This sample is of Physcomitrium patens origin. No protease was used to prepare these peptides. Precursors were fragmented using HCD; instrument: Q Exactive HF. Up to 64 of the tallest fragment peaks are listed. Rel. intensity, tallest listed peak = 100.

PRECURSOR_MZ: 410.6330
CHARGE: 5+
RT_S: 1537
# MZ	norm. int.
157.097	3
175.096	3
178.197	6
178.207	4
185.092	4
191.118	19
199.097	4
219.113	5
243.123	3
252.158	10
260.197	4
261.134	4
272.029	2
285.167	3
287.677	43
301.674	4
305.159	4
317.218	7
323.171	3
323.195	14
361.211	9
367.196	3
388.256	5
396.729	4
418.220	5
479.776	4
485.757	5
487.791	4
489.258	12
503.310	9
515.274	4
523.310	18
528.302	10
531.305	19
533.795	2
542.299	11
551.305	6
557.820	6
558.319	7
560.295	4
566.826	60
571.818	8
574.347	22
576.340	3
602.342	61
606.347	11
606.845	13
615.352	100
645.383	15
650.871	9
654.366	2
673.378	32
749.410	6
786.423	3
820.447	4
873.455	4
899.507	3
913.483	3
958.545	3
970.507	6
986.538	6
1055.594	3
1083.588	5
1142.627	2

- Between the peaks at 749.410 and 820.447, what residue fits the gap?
  Observed difference: 71.037. Matching residue: alanine (A). Residue mass: 71.037.

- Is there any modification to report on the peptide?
  No, there is none to report.

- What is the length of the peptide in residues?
  Residues: 20.

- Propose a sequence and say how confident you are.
  #1 FAGRFGLAPSANRKSTAGLK (confidence 99%)

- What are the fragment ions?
  y2 = 260.197 | y3 = 317.218 | y4 = 388.256 | y6 = 576.340 | y9++ = 487.791 | y10++ = 523.310 | y11++ = 566.826 | y12++ = 615.352 | y13++ = 650.871 | b2 = 219.113 | b7 = 749.410 | b8 = 820.447 | y6-H2O = 558.319 | y11-H2O++ = 557.820 | y12-H2O++ = 606.347 | a2 = 191.118 | PS-CO internal = 157.097 | PS internal = 185.092 | AGR internal = 285.167 | GRFG internal = 418.220 | PSANRK internal = 654.366 | y12-H2O++ iso1 = 606.845

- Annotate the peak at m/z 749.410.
  The peak at m/z 749.410 comes from b7, that is, the first 7 residues (FAGRFGL), charge 1+.